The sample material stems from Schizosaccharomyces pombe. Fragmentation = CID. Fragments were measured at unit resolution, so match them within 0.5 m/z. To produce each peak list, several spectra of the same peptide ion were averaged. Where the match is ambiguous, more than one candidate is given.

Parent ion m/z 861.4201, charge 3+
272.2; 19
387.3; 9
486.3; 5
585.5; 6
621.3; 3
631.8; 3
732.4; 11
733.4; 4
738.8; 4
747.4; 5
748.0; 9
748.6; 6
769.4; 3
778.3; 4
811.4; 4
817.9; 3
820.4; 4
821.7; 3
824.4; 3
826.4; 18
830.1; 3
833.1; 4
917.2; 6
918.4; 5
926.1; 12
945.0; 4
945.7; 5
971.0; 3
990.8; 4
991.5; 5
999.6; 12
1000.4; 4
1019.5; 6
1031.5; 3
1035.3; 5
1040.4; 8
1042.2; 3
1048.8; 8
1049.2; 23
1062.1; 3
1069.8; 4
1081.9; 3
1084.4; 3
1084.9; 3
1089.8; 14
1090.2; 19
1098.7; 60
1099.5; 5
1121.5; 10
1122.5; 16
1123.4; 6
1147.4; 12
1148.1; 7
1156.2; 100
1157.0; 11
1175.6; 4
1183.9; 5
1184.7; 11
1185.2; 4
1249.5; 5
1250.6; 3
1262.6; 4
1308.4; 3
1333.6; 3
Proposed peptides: {"IHAEAVEEGVNLAC(cam)GNWFVVDPR": 0.99}
Modified residues: carbamidomethylation on C14
Calculated mass: 2581.2384 Da
Cleavages seen: 9 of 22
Protein match: Aromatic amino acid aminotransferase C56E4.03 (SPAC56E4.03, O14192)
Position in protein: 416-438
Species: Schizosaccharomyces pombe
Peaks accounted for: [(272.2, "y2"), (387.3, "y3"), (486.3, "y4"), (585.5, "y5"), (621.3, "b6"), (732.4, "y6"), (733.4, "y6 13C"), (747.4, "b14²⁺"), (833.1, "b16²⁺"), (926.1, "b17²⁺"), (999.6, "b18²⁺"), (1049.2, "b19²⁺"), (1089.8, "y9 or b20-H2O²⁺"), (1098.7, "b20²⁺"), (1122.5, "y20-H2O²⁺ or y20-NH3²⁺"), (1147.4, "b21-H2O²⁺"), (1156.2, "b21²⁺"), (1262.6, "b12")]